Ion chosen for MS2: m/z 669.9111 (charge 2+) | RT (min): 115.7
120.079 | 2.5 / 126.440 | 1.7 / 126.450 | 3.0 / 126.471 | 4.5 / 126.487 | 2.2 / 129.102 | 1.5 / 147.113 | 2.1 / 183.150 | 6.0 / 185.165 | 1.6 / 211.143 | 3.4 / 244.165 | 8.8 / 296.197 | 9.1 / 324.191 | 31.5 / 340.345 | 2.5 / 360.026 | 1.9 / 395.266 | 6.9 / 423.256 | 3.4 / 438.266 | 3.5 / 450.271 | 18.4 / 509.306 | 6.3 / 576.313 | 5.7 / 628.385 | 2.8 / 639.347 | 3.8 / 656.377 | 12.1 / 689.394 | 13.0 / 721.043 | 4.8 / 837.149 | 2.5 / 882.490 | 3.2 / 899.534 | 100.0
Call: QVIVPLLNAFPK 0.90
PTMs: none; Theoretical neutral mass: 1337.8071 Da; Precursor mass error: +0.4 ppm; Share of listed intensity explained: 80%; Protein: Importin N-terminal domain-containing protein (SMACR_03371, A0A8S8ZXC8); Residues: 339-350; Taxon: Sordaria macrospora; Precursor neutral mass: 1337.808 Da; Residues the ladder does not order: Q1-V4, P5-L6, N8-F10
Peak labels:
ion	m/z
F immonium	120.08
y1-H2O	129.10
y1	147.11
int. PL-CO	183.15
int. PL	211.14
y2	244.17
b3-NH3	324.19
b4-NH3	423.26
y8(2+)	450.27
int. PLLNA	509.31
y5	576.31
int. PLLNAF	656.38
y6	689.39
y8	899.53

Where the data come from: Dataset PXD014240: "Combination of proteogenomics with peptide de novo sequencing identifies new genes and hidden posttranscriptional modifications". Species sampled: Sordaria macrospora. The sample: strain: R19027 (wild type); genotype: wild type; genome: PRJNA391581; material: mycelium; time: 7 days; medium: BMM liquid medium; method: trypsin digestion, pH 8. Protease used: trypsin.